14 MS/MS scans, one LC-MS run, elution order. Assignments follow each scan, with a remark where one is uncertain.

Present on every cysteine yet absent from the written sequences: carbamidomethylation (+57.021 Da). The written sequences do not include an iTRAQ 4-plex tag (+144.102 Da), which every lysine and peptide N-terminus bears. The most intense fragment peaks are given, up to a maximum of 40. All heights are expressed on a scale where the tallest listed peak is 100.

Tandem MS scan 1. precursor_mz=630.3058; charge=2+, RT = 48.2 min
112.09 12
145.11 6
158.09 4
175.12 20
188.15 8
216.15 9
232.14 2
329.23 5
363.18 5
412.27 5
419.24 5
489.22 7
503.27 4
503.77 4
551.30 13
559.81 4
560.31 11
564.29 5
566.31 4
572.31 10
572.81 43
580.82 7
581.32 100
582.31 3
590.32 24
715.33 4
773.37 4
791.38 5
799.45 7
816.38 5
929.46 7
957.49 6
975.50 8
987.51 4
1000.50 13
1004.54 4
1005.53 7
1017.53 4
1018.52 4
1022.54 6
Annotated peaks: 112.09 (Imm-R-NH3) | 145.11 (tag ion) | 158.09 (y1-NH3) | 175.12 (y1) | 188.15 (a1) | 216.15 (b1) | 232.14 (y2) | 329.23 (b2) | 363.18 (y3) | 412.27 (b3-H2O) | 489.22 (y5-H3PO4) | 581.32 (prec-H3PO4++) | 799.45 (b7-H3PO4) | 987.51 (b9-H3PO4)
Proposed peptide: ALTSRGS(+79.97)MGR (medium); else ALT(+79.97)SRGSMGR (very low); else ALTS(+79.97)RGSMGR (very low)
Precursor neutral mass: 1258.597 Da

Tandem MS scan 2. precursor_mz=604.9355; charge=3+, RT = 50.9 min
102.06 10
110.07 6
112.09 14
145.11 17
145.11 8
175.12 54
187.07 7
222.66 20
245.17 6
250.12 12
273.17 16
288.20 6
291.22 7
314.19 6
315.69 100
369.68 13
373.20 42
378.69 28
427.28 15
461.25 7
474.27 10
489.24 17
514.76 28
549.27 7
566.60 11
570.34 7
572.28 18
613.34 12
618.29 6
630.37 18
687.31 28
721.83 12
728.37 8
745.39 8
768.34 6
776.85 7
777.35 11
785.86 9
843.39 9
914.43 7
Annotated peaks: 102.06 (Imm-E) | 112.09 (Imm-R-NH3) | 145.11 (tag ion) | 175.12 (y1) | 187.07 (AD internal) | 222.66 (y3++) | 245.17 (a1) | 273.17 (b1) | 314.19 (y2-NH3) | 315.69 (y5++) | 373.20 (y6++) | 427.28 (y3-NH3) | 461.25 (a3) | 489.24 (b3) | 514.76 (y9++) | 549.27 (y10-H3PO4++) | 572.28 (prec-H3PO4+++) | 613.34 (y5-NH3) | 618.29 (b4) | 630.37 (y5) | 687.31 (b5-H3PO4) | 721.83 (y13-H3PO4++) | 728.37 (y6-NH3) | 745.39 (y6) | 843.39 (y7-NH3) | 914.43 (y8-NH3)
Proposed peptide: QSEES(+79.97)PADDGELRR (high)
Precursor error: +2.1 ppm
Share of listed intensity explained: 77%
Backbone bonds with an ion: 8 of 13
Precursor neutral mass: 1811.785 Da

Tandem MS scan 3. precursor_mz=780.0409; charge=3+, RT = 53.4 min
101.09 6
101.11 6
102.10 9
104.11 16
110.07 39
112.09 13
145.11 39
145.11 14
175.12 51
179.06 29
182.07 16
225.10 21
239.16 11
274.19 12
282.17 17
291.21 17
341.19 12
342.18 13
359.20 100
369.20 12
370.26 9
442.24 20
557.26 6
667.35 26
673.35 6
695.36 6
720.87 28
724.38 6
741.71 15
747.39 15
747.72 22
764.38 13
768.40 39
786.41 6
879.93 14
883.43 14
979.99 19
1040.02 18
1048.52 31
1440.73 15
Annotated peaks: 110.07 (Imm-H) | 112.09 (Imm-R-NH3) | 145.11 (tag ion) | 175.12 (y1) | 282.17 (b1) | 341.19 (y3-H2O) | 342.18 (y3-NH3) | 359.20 (y3) | 369.20 (b2) | 442.24 (y4-H3PO4) | 667.35 (y6-H3PO4) | 673.35 (PGMKD internal) | 695.36 (b6-H2O) | 720.87 (y12-H3PO4++) | 747.39 (prec-H3PO4+++) | 747.72 (prec-H3PO4+++ isotope) | 764.38 (y13-H3PO4++) | 768.40 (y7-H3PO4) | 879.93 (y16-H3PO4++) | 883.43 (y8-H3PO4) | 979.99 (y18-H3PO4++) | 1440.73 (y12-H3PO4)
Proposed peptide: HSLSGSSPGMKDTPQT(+79.97)PSR (high)
Precursor error: -0.8 ppm
Share of listed intensity explained: 68%
Backbone bonds with an ion: 4 of 18
Precursor neutral mass: 2337.101 Da

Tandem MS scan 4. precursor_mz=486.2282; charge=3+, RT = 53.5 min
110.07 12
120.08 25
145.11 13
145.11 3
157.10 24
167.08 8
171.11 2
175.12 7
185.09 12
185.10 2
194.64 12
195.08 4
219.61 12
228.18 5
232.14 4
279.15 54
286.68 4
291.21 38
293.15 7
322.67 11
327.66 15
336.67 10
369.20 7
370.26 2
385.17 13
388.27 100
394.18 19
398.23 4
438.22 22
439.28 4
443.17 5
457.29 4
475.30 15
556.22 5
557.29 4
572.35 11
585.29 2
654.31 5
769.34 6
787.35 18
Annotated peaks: 110.07 (Imm-H) | 120.08 (Imm-F) | 145.11 (tag ion) | 157.10 (PS-CO internal) | 167.08 (PS-H2O internal) | 185.09 (PS internal) | 185.10 (b2++) | 194.64 (y2++) | 219.61 (b3-H3PO4++) | 232.14 (b1) | 286.68 (y4++) | 291.21 (y1) | 293.15 (b4-H3PO4++) | 336.67 (b5-H3PO4++) | 369.20 (b2) | 370.26 (y2-H2O) | 388.27 (y2) | 394.18 (b6-H3PO4++) | 438.22 (b3-H3PO4) | 443.17 (b6++) | 457.29 (y3-H2O) | 475.30 (y3) | 572.35 (y4) | 585.29 (b4-H3PO4) | 787.35 (b6-H3PO4)
Proposed peptide: SHS(+79.97)FSDPSPK (high)
Precursor error: -0.8 ppm
Share of listed intensity explained: 73%
Backbone bonds with an ion: 6 of 9
Precursor neutral mass: 1455.663 Da

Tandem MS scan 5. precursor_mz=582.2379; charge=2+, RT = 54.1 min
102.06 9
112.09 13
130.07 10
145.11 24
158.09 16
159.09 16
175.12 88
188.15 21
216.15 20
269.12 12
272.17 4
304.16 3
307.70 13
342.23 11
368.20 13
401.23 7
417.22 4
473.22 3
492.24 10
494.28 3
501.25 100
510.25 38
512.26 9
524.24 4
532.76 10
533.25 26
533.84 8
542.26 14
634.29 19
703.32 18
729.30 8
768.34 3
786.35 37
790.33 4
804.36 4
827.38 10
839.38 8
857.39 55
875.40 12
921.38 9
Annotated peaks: 102.06 (Imm-E) | 112.09 (Imm-R-NH3) | 145.11 (tag ion) | 158.09 (y1-NH3) | 159.09 (Imm-W) | 175.12 (y1) | 188.15 (a1) | 216.15 (b1) | 304.16 (y2) | 473.22 (y3-NH3) | 533.25 (prec-H3PO4++) | 634.29 (y5) | 703.32 (y6-H3PO4)
Proposed peptide: AM(+15.99)S(+79.97)GSWER (fairly high)
Precursor error: +1.1 ppm
Share of listed intensity explained: 40%
Backbone bonds with an ion: 4 of 7
Precursor neutral mass: 1162.461 Da

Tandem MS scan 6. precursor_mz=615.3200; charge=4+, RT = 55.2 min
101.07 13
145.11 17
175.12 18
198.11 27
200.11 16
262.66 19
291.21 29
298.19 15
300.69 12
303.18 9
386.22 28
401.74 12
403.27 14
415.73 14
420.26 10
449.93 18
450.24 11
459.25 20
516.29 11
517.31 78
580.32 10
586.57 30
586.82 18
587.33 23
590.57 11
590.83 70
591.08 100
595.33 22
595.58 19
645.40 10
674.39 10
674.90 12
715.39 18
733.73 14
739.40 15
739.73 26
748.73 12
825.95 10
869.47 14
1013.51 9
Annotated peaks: 101.07 (Imm-Q) | 145.11 (tag ion) | 262.66 (b4-H3PO4++) | 291.21 (y1) | 403.27 (y4++) | 420.26 (y2) | 449.93 (y8+++) | 590.83 (prec-H3PO4++++) | 591.08 (prec-H3PO4++++ isotope) | 674.39 (y8++) | 674.90 (y8++ isotope) | 825.95 (y11++) | 869.47 (y12++) | 1013.51 (b9-H3PO4)
Proposed peptide: RPGS(+79.97)VSSTDQERELKEK (fairly high)
Precursor error: -3.3 ppm
Share of listed intensity explained: 41%
Backbone bonds with an ion: 6 of 16
Precursor neutral mass: 2457.251 Da

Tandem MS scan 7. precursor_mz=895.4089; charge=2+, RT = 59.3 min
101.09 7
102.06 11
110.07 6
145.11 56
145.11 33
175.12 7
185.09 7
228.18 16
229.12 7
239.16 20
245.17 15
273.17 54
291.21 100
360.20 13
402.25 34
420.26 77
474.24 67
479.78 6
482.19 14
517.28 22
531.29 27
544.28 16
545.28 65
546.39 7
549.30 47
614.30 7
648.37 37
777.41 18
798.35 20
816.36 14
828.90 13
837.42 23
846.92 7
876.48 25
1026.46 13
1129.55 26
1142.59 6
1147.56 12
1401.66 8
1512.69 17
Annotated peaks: 102.06 (Imm-E) | 145.11 (tag ion) | 229.12 (VE internal) | 245.17 (a1) | 273.17 (b1) | 291.21 (y1) | 360.20 (b2) | 402.25 (y2-H2O) | 420.26 (y2) | 474.24 (b3) | 517.28 (a4) | 531.29 (y3-H2O) | 545.28 (b4) | 549.30 (y3) | 614.30 (b5-H2O) | 648.37 (y4) | 777.41 (y5) | 816.36 (b7-H3PO4) | 876.48 (y6) | 1147.56 (y9-H3PO4)
Proposed peptide: QSNASS(+79.97)DVEVEEK (low); else QSNAS(+79.97)SDVEVEEK (low)
Precursor neutral mass: 1788.803 Da

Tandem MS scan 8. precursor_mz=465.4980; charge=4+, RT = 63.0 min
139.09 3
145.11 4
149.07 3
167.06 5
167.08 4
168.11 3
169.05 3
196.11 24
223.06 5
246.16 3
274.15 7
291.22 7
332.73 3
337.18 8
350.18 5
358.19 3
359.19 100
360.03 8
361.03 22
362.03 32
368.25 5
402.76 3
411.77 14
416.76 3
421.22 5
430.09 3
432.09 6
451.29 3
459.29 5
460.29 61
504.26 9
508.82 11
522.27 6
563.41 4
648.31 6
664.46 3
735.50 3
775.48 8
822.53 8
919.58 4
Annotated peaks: 145.11 (tag ion) | 246.16 (a1) | 274.15 (b1) | 291.22 (y1) | 332.73 (y3++) | 368.25 (y4++) | 402.76 (y5-H2O++) | 411.77 (y5++) | 421.22 (b2) | 451.29 (y6-H2O++) | 460.29 (y6++) | 504.26 (b3-H2O) | 508.82 (y7++) | 522.27 (b3) | 563.41 (y2) | 648.31 (b5-H3PO4) | 664.46 (y3) | 735.50 (y4) | 822.53 (y5) | 919.58 (y6)
Proposed peptide: EFTGS(+79.97)PPPSATKK (high)
Precursor error: +1.4 ppm
Share of listed intensity explained: 40%
Backbone bonds with an ion: 10 of 12
Precursor neutral mass: 1857.963 Da

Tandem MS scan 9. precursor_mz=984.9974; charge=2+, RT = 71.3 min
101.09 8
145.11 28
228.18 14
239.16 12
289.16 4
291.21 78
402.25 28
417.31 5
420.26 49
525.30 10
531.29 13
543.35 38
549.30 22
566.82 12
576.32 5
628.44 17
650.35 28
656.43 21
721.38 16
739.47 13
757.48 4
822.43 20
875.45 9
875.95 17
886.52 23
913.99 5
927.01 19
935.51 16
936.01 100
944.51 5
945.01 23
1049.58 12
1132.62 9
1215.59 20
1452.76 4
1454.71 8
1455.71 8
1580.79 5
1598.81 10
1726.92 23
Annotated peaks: 145.11 (tag ion) | 291.21 (y1) | 402.25 (y2-H2O) | 417.31 (b1) | 420.26 (y2) | 525.30 (b7-H3PO4++) | 531.29 (y3-H2O) | 543.35 (b3-H3PO4) | 549.30 (y3) | 650.35 (y4) | 656.43 (b4-H3PO4) | 721.38 (y5) | 757.48 (b5-H3PO4) | 822.43 (y6) | 886.52 (b6-H3PO4) | 936.01 (prec-H3PO4++) | 1049.58 (b7-H3PO4) | 1215.59 (y9) | 1454.71 (y12-H3PO4) | 1455.71 (y12-H3PO4 isotope) | 1580.79 (b12-H3PO4)
Proposed peptide: KGS(+79.97)ITEYTATEEK (high)
Precursor error: -0.8 ppm
Share of listed intensity explained: 70%
Backbone bonds with an ion: 8 of 12
Precursor neutral mass: 1967.980 Da

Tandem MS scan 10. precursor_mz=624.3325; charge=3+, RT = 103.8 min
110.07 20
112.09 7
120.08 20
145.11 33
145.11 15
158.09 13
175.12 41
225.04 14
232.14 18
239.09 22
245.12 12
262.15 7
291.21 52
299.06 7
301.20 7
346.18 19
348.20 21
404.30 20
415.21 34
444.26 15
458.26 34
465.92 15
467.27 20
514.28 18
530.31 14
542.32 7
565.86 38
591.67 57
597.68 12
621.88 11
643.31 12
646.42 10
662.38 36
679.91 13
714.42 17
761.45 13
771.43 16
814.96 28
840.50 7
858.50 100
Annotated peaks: 112.09 (Imm-R-NH3) | 145.11 (tag ion) | 158.09 (y1-NH3) | 175.12 (y1) | 232.14 (b1) | 245.12 (y2-NH3) | 262.15 (y2) | 346.18 (b2) | 415.21 (b3-H3PO4) | 458.26 (b6-H3PO4++) | 514.28 (b4-H3PO4) | 565.86 (y9++) | 591.67 (prec-H3PO4+++) | 643.31 (b5-H3PO4) | 662.38 (y6) | 679.91 (y11++) | 714.42 (y12-H3PO4++) | 761.45 (y7) | 771.43 (y13-H3PO4++) | 840.50 (y8-H2O) | 858.50 (y8)
Proposed peptide: SNS(+79.97)VEKPVSSLLSR (high)
Precursor error: -2.6 ppm
Share of listed intensity explained: 62%
Backbone bonds with an ion: 9 of 13
Precursor neutral mass: 1869.976 Da

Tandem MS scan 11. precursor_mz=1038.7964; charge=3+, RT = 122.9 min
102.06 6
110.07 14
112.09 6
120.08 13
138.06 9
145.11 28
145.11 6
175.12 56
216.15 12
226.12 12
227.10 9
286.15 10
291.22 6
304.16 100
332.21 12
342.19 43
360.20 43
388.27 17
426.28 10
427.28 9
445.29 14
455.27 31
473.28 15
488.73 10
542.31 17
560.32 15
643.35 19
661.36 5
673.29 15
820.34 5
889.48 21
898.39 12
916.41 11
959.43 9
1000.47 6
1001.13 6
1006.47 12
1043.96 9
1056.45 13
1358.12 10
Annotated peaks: 102.06 (Imm-E) | 112.09 (Imm-R-NH3) | 120.08 (Imm-F) | 145.11 (tag ion) | 175.12 (y1) | 216.15 (b1) | 286.15 (y2-H2O) | 304.16 (y2) | 332.21 (a3) | 342.19 (b3-H2O) | 360.20 (b3) | 445.29 (a4) | 455.27 (b4-H2O) | 473.28 (b4) | 488.73 (y8++) | 542.31 (b5-H2O) | 560.32 (b5) | 643.35 (b6-H2O) | 661.36 (b6) | 889.48 (b8)
Proposed peptide: AGSISTLDS(+79.97)LDFARYSDDGNRETDER (low); else AGSISTLDSLDFARYS(+79.97)DDGNRETDER (very low)
Precursor neutral mass: 3113.367 Da

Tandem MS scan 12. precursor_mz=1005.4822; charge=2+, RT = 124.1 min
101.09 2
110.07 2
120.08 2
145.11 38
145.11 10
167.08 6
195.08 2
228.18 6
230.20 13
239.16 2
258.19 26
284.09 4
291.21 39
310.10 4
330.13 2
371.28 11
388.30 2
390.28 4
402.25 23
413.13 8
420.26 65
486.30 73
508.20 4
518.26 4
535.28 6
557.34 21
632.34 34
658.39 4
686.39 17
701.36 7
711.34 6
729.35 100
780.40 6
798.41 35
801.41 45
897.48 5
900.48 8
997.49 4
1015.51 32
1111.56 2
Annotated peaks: 145.11 (tag ion) | 230.20 (a1) | 258.19 (b1) | 291.21 (y1) | 330.13 (DVD internal) | 371.28 (b2) | 402.25 (y2-H2O) | 420.26 (y2) | 486.30 (b3) | 518.26 (y3-NH3) | 535.28 (y3) | 557.34 (b4) | 632.34 (y4) | 658.39 (a5) | 686.39 (b5) | 701.36 (y5-H3PO4) | 798.41 (y6-H3PO4) | 801.41 (b6) | 897.48 (y7-H3PO4) | 900.48 (b7) | 997.49 (b8-H2O) | 1015.51 (b8)
Proposed peptide: LLDAEDVDVPS(+79.97)PDEK (high)
Precursor error: +0.6 ppm
Share of listed intensity explained: 75%
Backbone bonds with an ion: 12 of 14
Precursor neutral mass: 2008.950 Da

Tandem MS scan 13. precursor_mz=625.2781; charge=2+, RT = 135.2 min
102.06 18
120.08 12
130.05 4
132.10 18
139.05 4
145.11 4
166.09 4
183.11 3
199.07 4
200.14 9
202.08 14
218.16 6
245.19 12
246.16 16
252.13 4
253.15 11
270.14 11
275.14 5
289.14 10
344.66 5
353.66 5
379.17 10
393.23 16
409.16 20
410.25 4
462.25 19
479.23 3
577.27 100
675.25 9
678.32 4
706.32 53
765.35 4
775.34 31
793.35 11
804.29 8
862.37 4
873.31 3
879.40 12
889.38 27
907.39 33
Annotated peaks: 102.06 (Imm-E) | 120.08 (Imm-F) | 132.10 (y1) | 145.11 (tag ion) | 202.08 (SN internal) | 218.16 (a1) | 245.19 (y2) | 246.16 (b1) | 393.23 (b2) | 462.25 (b3-H3PO4) | 577.27 (b4-H3PO4) | 675.25 (b4) | 706.32 (b5-H3PO4) | 793.35 (b6-H3PO4) | 804.29 (b5) | 873.31 (b6-H2O) | 907.39 (b7-H3PO4)
Proposed peptide: TFS(+79.97)DESNIL (high)
Precursor error: +1.6 ppm
Share of listed intensity explained: 64%
Backbone bonds with an ion: 6 of 8
Precursor neutral mass: 1248.542 Da

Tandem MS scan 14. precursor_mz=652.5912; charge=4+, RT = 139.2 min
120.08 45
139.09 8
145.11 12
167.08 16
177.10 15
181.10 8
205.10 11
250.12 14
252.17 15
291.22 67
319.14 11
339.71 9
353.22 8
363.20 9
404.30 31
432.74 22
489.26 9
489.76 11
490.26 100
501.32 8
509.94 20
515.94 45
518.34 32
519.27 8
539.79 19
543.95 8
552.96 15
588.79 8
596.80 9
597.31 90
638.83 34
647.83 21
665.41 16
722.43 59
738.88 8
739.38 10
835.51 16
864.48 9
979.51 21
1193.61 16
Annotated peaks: 120.08 (Imm-F) | 145.11 (tag ion) | 177.10 (GF-CO internal) | 205.10 (GF internal) | 291.22 (y1) | 319.14 (FNG internal) | 339.71 (b3++) | 404.30 (y2) | 432.74 (b5++) | 490.26 (b6++) | 501.32 (y3-NH3) | 518.34 (y3) | 539.79 (b7++) | 588.79 (b8-NH3++) | 597.31 (b8++) | 638.83 (b9-H2O++) | 647.83 (b9++) | 665.41 (y4) | 722.43 (y5) | 738.88 (b11-H3PO4++) | 739.38 (b11-H3PO4++ isotope) | 835.51 (y6) | 864.48 (b5) | 979.51 (b6) | 1193.61 (b8)
Proposed peptide: KFNGEDVDTIS(+79.97)PTLGFNIK (fairly high); else KFNGEDVDT(+79.97)ISPTLGFNIK (very low)
Precursor error: -0.1 ppm
Share of listed intensity explained: 77%
Backbone bonds with an ion: 12 of 18
Precursor neutral mass: 2606.336 Da

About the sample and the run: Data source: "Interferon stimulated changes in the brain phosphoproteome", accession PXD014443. Origin (species): Mus musculus. Recorded for this sample: material: primary astrocytes; extract: singly phosphorylated peptides; fraction: 2. Digestion was done with trypsin. Recorded on Q Exactive.